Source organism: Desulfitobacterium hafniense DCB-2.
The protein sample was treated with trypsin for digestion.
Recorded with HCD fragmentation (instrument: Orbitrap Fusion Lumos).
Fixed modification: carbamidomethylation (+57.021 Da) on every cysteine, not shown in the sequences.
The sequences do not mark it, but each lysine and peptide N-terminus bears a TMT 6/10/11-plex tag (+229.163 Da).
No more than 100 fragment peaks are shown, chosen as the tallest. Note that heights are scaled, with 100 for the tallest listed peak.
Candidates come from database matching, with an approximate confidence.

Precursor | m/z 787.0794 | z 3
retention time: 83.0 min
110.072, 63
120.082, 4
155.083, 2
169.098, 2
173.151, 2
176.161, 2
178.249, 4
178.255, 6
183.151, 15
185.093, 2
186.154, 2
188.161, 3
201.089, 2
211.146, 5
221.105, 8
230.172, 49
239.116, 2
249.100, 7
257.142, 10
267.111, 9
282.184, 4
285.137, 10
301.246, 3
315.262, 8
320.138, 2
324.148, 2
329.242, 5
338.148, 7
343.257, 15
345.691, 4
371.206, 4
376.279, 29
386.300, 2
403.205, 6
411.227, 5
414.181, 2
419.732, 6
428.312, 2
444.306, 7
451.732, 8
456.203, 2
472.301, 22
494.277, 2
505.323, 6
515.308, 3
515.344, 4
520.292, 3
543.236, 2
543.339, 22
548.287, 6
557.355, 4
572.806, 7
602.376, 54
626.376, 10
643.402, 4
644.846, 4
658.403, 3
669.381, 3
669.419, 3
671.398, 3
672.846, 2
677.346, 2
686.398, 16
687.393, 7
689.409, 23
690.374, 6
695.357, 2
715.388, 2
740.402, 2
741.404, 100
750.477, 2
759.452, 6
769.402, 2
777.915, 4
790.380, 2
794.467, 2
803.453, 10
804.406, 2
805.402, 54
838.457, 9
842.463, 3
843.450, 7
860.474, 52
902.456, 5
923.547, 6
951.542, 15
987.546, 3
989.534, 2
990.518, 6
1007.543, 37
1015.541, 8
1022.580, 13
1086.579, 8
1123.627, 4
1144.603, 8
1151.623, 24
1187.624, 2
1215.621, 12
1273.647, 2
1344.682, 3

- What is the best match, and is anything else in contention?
  LEAM(ox)DPIAEHFGNSPEK [99%]

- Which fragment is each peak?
  376.279 y1; 505.323 y2; 602.376 y3; 689.409 y4; 803.453 y5; 860.474 y6; 1007.543 y7; 1144.603 y8; 572.806 y8++; 1273.647 y9; 1344.682 y10; 672.846 y10++; 777.915 y12++; 343.257 b1; 472.301 b2; 543.339 b3; 690.374 b4; 805.402 b5; 902.456 b6; 1015.541 b7; 1086.579 b8; 1215.621 b9; 671.398 y4-H2O; 842.463 y6-H2O; 843.450 y6-NH3; 989.534 y7-H2O; 990.518 y7-NH3; 769.402 y12-NH3++; 626.376 b4-CH4SO; 741.404 b5-CH4SO; 838.457 b6-CH4SO; 951.542 b7-CH4SO; 1022.580 b8-CH4SO; 1151.623 b9-CH4SO; 315.262 a1; 444.306 a2; 515.344 a3; 987.546 a7; 1187.624 a9; 183.151 internal-PI-CO; 185.093 internal-SP; 201.089 internal-EA; 211.146 internal-PI; 239.116 internal-EH-CO; 249.100 internal-EH-H2O; 257.142 internal-HF-CO; 267.111 internal-EH; 282.184 internal-PIA; 285.137 internal-HF; 320.138 internal-AEH-H2O; 338.148 internal-AEH; 411.227 internal-PIAE; 414.181 internal-EHF; 456.203 internal-HFGN; 548.287 internal-PIAEH; 695.357 internal-PIAEHF; 110.072 imm(H); 120.082 imm(F); 230.172 whole tag

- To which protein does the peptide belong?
  DUF3786 domain-containing protein (Dhaf_2562, B8FV80), residues 105 to 121.

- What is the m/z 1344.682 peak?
  The m/z 1344.682 peak is y10, meaning the last 10 residues (AEHFGNSPEK), charge 1+.